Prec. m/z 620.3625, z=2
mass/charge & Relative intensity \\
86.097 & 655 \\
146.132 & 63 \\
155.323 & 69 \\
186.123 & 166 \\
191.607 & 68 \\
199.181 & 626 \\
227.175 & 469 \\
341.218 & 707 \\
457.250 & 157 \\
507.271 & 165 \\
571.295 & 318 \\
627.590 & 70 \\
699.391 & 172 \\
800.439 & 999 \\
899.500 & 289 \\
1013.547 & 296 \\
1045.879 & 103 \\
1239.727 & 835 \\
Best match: ILNVTKNPANR
Certainty: 0.99
PTMs: none
Chemical formula: C53H94N18O16
Precursor mass error: +0.7 ppm
Matched intensity: 78%
Backbone bonds with an ion: 6 of 10
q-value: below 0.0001
Taxon: Nitrososphaera viennensis
Neutral mass: 1238.710 Da
Fragment matches:
y4: 457.250
y5: 571.295
y6: 699.391
y7: 800.439
y8: 899.500
y9: 1013.547
y9 2+: 507.271
b2: 227.175
b3: 341.218
a2: 199.181
imm(L/I): 86.097

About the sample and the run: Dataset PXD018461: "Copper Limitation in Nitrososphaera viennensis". Source organism: Nitrososphaera viennensis EN76. Conditions of this sample: strain: EN76; material: cells; treatment: copper limitation (TETA chelator); time: 13 days; extract: TRIzol protein extract. The proteins had been digested by trypsin. Mass spectrometer used: Q Exactive Plus. Fragment peaks have been charge-reduced to 1+ wherever their charge could be determined.